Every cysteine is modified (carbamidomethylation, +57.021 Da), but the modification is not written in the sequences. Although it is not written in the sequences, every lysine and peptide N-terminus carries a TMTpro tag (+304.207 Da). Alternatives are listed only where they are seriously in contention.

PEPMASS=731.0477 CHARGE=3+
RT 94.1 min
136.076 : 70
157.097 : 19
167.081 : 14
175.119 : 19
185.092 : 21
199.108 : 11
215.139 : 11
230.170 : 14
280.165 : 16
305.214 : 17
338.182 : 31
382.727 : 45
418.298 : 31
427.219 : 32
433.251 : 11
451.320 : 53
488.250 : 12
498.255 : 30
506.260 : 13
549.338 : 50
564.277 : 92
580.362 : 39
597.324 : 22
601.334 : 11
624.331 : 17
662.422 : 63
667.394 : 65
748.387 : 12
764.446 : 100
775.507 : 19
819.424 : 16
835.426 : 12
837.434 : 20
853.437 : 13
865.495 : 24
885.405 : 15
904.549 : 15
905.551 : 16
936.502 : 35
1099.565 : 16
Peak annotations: 175.119 is y1 | 305.214 is tag ion | 624.331 is b3 | 835.426 is b5-H2O | 853.437 is b5 | 885.405 is y7
Candidates:
#1 GFDQTINLILDESHER, 90%
Chemical formula: C89[13C]7H152N24[15N]2O32
Calculated monoisotopic mass: 2190.1242 Da
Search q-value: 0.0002
From protein: U6 snRNA-associated Sm-like protein LSm8 (Lsm8, A6IE42)
Location: 29-44
Protein's organism: Rattus norvegicus
Observed mass: 2190.121 Da
Order taken from the database: G1-D3, Q4-T5, I6-I9, L10-E15

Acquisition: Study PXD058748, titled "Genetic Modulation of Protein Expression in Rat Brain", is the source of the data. The sample was prepared from Rattus norvegicus. The sample: material: whole brain. The digesting enzyme was trypsin. Instrument: Orbitrap Fusion, HCD.